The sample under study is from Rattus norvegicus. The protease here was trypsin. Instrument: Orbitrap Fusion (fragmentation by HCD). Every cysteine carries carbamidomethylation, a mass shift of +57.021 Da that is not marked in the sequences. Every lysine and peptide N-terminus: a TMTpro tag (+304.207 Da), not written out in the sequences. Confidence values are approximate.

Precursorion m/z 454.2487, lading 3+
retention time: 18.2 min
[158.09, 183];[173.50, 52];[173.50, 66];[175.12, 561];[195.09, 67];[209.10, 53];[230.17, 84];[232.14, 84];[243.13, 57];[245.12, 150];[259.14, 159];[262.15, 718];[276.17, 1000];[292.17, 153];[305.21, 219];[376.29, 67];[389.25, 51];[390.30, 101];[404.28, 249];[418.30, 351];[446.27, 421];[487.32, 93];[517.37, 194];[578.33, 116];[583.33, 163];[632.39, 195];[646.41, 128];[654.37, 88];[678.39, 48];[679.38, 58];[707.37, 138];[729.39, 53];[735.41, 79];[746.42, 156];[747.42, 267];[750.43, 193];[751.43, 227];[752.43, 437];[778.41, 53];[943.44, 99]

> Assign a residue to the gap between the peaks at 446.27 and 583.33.
The peaks are 137.06 apart, matching histidine (H) with residue mass 137.06.

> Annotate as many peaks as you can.
y2 at 276.17; y1 at 175.12; y4 at 446.27; b1 at 418.30; cleaved tag at 305.21; y1-NH3 at 158.09; y5 at 583.33; y2-NH3 at 259.14; y5++ at 292.17; b3 at 707.37; b2 at 578.33; a1 at 390.30; y8 at 943.44; y6 at 654.37; int. HG at 195.09; a3 at 679.38; int. AH at 209.10; b4 at 778.41; y3 at 389.25

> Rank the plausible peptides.
LCEAHGITR
Probability: 99%

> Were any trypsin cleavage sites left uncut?
No missed sites.

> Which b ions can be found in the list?
b1, b2, b3 and b4.

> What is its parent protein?
Major urinary protein (P02761), residues 156 to 164; the same sequence is also encoded elsewhere (other genes: 9).

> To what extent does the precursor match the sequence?
The m/z should be 454.2491 in theory, so the error is -0.8 ppm.